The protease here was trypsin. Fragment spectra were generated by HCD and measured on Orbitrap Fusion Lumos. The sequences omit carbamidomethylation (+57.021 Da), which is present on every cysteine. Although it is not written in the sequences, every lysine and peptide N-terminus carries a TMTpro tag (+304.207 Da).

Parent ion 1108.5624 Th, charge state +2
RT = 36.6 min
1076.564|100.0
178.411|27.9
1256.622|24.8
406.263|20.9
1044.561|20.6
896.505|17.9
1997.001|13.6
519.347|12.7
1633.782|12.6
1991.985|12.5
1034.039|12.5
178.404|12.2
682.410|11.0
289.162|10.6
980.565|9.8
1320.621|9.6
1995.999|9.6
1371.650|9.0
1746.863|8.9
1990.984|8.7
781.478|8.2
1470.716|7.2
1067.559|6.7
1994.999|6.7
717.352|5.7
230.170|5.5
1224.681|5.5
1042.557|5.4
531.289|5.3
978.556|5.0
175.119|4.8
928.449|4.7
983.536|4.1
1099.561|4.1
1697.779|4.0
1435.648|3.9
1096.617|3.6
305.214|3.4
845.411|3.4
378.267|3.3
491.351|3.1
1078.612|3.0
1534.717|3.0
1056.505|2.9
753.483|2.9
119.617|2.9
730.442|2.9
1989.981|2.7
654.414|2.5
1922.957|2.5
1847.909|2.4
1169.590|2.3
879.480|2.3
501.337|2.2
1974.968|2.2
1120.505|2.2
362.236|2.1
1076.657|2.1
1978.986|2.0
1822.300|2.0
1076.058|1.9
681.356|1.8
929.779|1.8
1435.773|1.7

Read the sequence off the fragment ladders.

The uncharged mass of the precursor at m/z 1108.5624 (2+) is 2215.110 Da.

Here is the y series, read from the C-terminus and starting from water plus a proton (19.018):
y1 175.119: +156.101 = R
y2 289.162: +114.043 = N
y4 531.289: +242.127 = tentatively E + L/I, order unknown
y(n) 717.352: +186.063 = tentatively W, or A + D, or E + G, order unknown
y(n) 845.411: +128.059 = Q
y(n) 1120.505: +275.094 = tentatively M(+15.99) + Q, order unknown
y(n) 1320.621: +200.116 = tentatively L/I + S, or T + V, order unknown
y(n) 1435.648: +115.027 = D
y(n) 1534.717: +99.069 = V
y(n) 1697.779: +163.062 = Y
Last y ion to MH+: 518.34 = tentatively L/I + T, after taking off the terminal +304.21, order unknown

b series (read from the N-terminus; start 1.007, a proton):
b1 406.263: +405.256 = T with the terminal +304.21
b2 519.347: +113.084 = L/I
b3 682.410: +163.063 = Y
b4 781.478: +99.068 = V
b5 896.505: +115.027 = D
b6 983.536: +87.031 = S
b7 1096.617: +113.081 = L/I
b8 1224.681: +128.064 = Q

From b 1224.681, y 845.411 and the neutral mass: 147.03 = M(+15.99)

Combined: TLYVDSLQM[Oxidation]Q{186.063}{242.127}NR. These steps give only the mass of each gap. I and L are not distinguished.

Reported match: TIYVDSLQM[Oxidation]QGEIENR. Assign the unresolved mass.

186.063 Da is GE, whose residues add up to 186.064.
242.127 Da is IE, whose residues add up to 242.127.
Whole peptide: calculated 2215.112 Da, measured 2215.110.

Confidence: firm
Assignments:
- y1, 175.119
- y2, 289.162
- y4, 531.289
- y6, 717.352
- y7, 845.411
- y9, 1120.505
- y11, 1320.621
- y12, 1435.648
- y13, 1534.717
- y14, 1697.779
- b1, 406.263
- b2, 519.347
- b3, 682.410
- b4, 781.478
- b5, 896.505
- b6, 983.536
- b7, 1096.617
- b8, 1224.681
- y8-CH4SO, 928.449
- y9-CH4SO, 1056.505
- y10-CH4SO, 1169.590
- y11-CH4SO, 1256.622
- y12-CH4SO, 1371.650
- y13-CH4SO, 1470.716
- y14-CH4SO, 1633.782
- y15-CH4SO, 1746.863
- b2-H2O, 501.337
- b7-H2O, 1078.612
- b10-CH4SO, 1435.773
- a1, 378.267
- a2, 491.351
- a3, 654.414
- a4, 753.483
- precursor-CH4SO^2+, 1076.564
- precursor-H2O^2+, 1099.561
- tag ion, 305.214